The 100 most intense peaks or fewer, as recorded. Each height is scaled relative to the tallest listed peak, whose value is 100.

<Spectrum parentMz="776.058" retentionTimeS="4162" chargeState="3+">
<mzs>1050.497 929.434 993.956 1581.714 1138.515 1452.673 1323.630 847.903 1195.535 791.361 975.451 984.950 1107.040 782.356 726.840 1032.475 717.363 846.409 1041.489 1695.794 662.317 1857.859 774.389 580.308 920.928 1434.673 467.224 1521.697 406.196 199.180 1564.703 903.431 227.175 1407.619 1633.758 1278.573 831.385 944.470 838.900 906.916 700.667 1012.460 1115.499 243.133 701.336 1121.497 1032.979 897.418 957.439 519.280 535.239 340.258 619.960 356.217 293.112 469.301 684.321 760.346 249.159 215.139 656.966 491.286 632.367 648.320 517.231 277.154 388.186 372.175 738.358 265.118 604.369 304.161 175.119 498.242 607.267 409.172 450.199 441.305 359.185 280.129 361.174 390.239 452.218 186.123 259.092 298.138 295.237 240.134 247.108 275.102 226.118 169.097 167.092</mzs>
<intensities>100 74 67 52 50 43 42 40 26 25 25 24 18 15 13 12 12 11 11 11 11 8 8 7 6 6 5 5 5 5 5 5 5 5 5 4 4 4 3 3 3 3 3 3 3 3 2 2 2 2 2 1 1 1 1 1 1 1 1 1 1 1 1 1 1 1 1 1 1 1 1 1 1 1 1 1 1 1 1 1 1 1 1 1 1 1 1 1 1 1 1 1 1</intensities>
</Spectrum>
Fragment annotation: {"175.12": "y1 +R", "304.16": "y2 +E", "467.22": "y3 +Y", "580.31": "y4 +L", "717.36": "y5 +H", "359.19": "y5(2+)", "846.41": "y6 +E", "975.45": "y7 +E", "1138.52": "y8 +Y", "1323.63": "y9 +K[Carbamidomethyl]", "662.32": "y9(2+)", "1452.67": "y10 +E", "726.84": "y10(2+)", "1581.71": "y11 +E", "791.36": "y11(2+)", "847.90": "y12(2+) +L", "1857.86": "y13 +Y", "929.43": "y13(2+)", "993.96": "y14(2+) +E", "1050.50": "y15(2+) +L", "700.67": "y15(3+)", "1107.04": "y16(2+) +L", "738.36": "y16(3+)", "227.18": "b2 +LL", "340.26": "b3 +L", "469.30": "b4 +E", "632.37": "b5 +Y", "450.20": "y3-NH3", "957.44": "y7-H2O", "1121.50": "y8-NH3", "1434.67": "y10-H2O", "782.36": "y11-H2O(2+)", "838.90": "y12-H2O(2+)", "920.93": "y13-NH3(2+)", "984.95": "y14-H2O(2+)", "1041.49": "y15-H2O(2+)", "199.18": "a2", "441.31": "a4", "604.37": "a5", "215.14": "int. LE-CO", "243.13": "int. LE", "249.16": "int. YL-CO", "259.09": "int. EE", "265.12": "int. EY-CO", "275.10": "int. EY-H2O", "277.15": "int. YL", "293.11": "int. EY", "356.22": "int. LLE", "372.18": "int. LEE", "388.19": "int. LEY-H2O", "406.20": "int. LEY", "519.28": "int. LLEY", "535.24": "int. EYLE", "607.27": "int. EEK[Carbamidomethyl]Y"}
Best match: LLLEYLEEK[Carbamidomethyl]YEEHLYER (medium)

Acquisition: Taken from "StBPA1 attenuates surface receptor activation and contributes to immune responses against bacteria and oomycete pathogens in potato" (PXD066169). Source organism: Solanum tuberosum. Sample details: material: recombinant protein (GST-StBPA) in vitro kinase reaction; treatment: MBP-StBAK1 kinase domain. Proteins were proteolysed with trypsin. The instrument used was Q Exactive.